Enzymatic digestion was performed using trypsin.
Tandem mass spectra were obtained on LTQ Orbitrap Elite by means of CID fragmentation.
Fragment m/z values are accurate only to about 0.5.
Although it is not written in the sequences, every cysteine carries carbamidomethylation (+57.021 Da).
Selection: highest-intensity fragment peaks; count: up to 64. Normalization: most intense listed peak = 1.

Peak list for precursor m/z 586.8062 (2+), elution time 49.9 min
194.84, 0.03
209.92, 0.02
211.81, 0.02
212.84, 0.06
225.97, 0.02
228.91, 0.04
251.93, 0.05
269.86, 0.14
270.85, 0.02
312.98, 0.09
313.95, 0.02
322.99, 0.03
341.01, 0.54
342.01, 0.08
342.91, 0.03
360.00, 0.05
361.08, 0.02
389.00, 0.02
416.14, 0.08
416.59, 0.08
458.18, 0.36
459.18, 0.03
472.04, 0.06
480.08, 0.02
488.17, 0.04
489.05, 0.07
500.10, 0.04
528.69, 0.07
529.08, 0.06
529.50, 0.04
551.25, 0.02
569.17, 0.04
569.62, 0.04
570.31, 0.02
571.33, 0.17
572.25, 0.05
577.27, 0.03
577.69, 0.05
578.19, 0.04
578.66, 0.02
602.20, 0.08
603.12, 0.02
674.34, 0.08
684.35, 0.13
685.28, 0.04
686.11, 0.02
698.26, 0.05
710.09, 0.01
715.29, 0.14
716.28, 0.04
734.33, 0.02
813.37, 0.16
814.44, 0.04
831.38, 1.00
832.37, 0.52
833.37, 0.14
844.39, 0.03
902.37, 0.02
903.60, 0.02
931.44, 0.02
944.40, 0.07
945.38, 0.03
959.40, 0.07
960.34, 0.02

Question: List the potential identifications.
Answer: {"NNMEIIPVSR": "very high, 99%"}

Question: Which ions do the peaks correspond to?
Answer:
b2: 228.91
b3: 360.00
y4: 458.18
y4 isotope: 459.18
b4-NH3: 472.04
b4: 489.05
y5: 571.33
y5 isotope: 572.25
parent-H2O^2+: 577.69
b5: 602.20
b5 isotope: 603.12
y6: 684.35
y6 isotope: 685.28
b6-NH3: 698.26
b6: 715.29
b6 isotope: 716.28
y7: 813.37
y7 isotope: 814.44
y8: 944.40
y8 isotope: 945.38

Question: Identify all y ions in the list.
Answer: y4, y5, y6, y7 and y8.

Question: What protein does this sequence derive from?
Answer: Lon protease (lon, A0A154INL1, Rhizobium leguminosarum), residues 754 to 763 (other genes whose proteins hold it: 1).

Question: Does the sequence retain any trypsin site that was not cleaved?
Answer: No, none.

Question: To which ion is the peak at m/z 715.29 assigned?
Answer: Ion b6 is the peak at m/z 715.29: the first 6 residues (NNMEII), charge 1+.